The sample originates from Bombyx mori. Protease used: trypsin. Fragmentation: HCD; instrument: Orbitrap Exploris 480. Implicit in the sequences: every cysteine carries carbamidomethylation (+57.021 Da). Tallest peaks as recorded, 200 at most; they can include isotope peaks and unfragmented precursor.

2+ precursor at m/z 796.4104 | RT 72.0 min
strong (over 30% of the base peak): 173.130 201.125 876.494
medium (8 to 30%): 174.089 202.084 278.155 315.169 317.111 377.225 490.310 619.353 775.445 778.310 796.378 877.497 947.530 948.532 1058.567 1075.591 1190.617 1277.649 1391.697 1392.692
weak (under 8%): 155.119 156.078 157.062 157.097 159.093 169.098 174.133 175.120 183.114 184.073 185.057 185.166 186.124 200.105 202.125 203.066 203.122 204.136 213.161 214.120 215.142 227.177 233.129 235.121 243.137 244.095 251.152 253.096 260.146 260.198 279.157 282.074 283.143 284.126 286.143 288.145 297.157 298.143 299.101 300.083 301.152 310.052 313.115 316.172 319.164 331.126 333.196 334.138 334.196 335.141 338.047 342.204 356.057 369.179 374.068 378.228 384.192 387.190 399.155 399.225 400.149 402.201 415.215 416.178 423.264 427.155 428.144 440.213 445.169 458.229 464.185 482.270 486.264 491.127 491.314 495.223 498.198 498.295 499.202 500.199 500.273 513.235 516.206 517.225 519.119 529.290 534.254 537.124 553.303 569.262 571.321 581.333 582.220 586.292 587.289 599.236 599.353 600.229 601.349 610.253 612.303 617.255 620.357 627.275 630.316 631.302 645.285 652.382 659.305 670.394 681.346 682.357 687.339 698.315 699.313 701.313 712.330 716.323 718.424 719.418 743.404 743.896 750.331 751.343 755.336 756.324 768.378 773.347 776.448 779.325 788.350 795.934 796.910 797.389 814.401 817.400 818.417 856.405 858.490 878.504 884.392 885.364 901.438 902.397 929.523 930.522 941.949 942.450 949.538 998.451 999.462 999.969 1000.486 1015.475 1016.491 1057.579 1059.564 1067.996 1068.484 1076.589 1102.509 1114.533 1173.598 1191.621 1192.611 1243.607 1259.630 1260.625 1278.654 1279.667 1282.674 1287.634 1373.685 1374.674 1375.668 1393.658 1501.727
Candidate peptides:
#1 TVNSDQATGVEIVMK [firm]
PTMs: none; Protein match: Heat shock protein 60 (101741707, A0A8R2AFV9); Protein positions: 454-468; Taxon: Bombyx mori; Residues the ladder does not order: T1-V2, M14-K15
Fragment assignments:
157.10: internal GV
173.13: a2
174.09: internal NS-CO
174.13: a2 13C
183.11: b2-H2O
184.07: internal NS-H2O
185.06: internal SD-H2O
185.17: internal IV-CO
186.12: internal VN-CO
200.11: internal QA
201.13: b2
202.08: internal NS
203.07: internal SD
213.16: internal IV
214.12: internal VN
215.14: internal EI-CO
243.14: internal EI
244.10: internal DQ
260.15: y2-H2O
278.16: y2
279.16: y2 13C
283.14: internal VNS-H2O
286.14: internal GVE
297.16: b3-H2O
298.14: b3-NH3
299.10: internal NSD-H2O
301.15: internal VNS
313.12: internal SDQ-H2O
315.17: b3
316.17: b3 13C
317.11: internal NSD
331.13: internal SDQ
342.20: internal VEI
377.23: y3
378.23: y3 13C
384.19: b4-H2O
387.19: internal TGVE
399.23: internal GVEI
402.20: b4
416.18: internal VNSD
445.17: internal NSDQ
490.31: y4
491.31: y4 13C
500.20: b5-NH3
517.23: b5
529.29: y10-H2O++
619.35: y5
620.36: y5 13C
627.28: b6-H2O
645.29: b6
687.34: y13-H2O++
698.32: b7-H2O
699.31: b7-H2O 13C
716.32: b7
718.42: y6
775.45: y7
776.45: y7 13C
858.49: y8-H2O
876.49: y8
877.50: y8 13C
878.50: y8 13C2
929.52: y9-H2O
930.52: y9-H2O 13C
947.53: y9
948.53: y9 13C
949.54: y9 13C2
1057.58: y10-H2O
1058.57: y10-NH3
1059.56: y10-NH3 13C
1075.59: y10
1076.59: y10 13C
1102.51: b11
1173.60: y11-NH3
1190.62: y11
1191.62: y11 13C
1259.63: y12-H2O
1260.63: y12-H2O 13C
1277.65: y12
1278.65: y12 13C
1279.67: y12 13C2
1373.69: y13-H2O
1374.67: y13-NH3
1375.67: y13-NH3 13C
1391.70: y13
1392.69: y13 13C